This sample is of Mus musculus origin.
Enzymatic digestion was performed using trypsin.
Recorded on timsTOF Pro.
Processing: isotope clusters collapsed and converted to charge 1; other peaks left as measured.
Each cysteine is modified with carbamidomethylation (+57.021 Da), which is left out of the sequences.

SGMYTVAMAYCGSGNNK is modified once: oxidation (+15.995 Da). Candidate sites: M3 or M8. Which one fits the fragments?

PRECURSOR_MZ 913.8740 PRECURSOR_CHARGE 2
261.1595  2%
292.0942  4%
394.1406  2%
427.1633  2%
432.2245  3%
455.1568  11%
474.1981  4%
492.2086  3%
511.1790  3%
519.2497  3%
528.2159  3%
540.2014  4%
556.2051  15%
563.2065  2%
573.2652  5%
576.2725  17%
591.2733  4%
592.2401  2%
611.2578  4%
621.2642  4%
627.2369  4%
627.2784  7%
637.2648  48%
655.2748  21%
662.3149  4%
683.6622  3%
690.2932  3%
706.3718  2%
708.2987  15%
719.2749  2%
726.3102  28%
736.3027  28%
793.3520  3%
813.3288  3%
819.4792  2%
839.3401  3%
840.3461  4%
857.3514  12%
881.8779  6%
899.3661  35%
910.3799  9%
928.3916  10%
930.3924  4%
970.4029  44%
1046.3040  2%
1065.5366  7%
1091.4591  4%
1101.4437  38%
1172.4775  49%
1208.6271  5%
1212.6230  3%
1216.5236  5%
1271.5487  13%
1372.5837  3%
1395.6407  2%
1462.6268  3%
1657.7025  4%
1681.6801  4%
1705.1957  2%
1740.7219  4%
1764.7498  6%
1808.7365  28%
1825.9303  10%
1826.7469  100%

Modification site M3, peptide SGM[+15.9949]YTVAMAYCGSGNNK. Compatible with b7 at 726.3102, y10 at 1101.4437 and y11 at 1172.4775: M3. Not compatible: M8.

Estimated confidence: high
Marked peaks:
y2: 261.1595
b3: 292.0942
a4: 427.1633
y4: 432.2245
b4: 455.1568
b5-CH4SO: 492.2086
y5: 519.2497
b5: 556.2051
y6: 576.2725
b6-CH4SO: 591.2733
y12-H2O++: 627.2784
b6-H2O: 637.2648
b6: 655.2748
b7-CH4SO: 662.3149
b7-H2O: 708.2987
y7-NH3: 719.2749
b7: 726.3102
y7: 736.3027
b8-CH4SO: 793.3520
b8-H2O: 839.3401
b8: 857.3514
p-CH4SO++: 881.8779
y8: 899.3661
b9-H2O: 910.3799
b9: 928.3916
y9: 970.4029
b10: 1091.4591
y10: 1101.4437
y11: 1172.4775
y12: 1271.5487
y13: 1372.5837
p: 1826.7469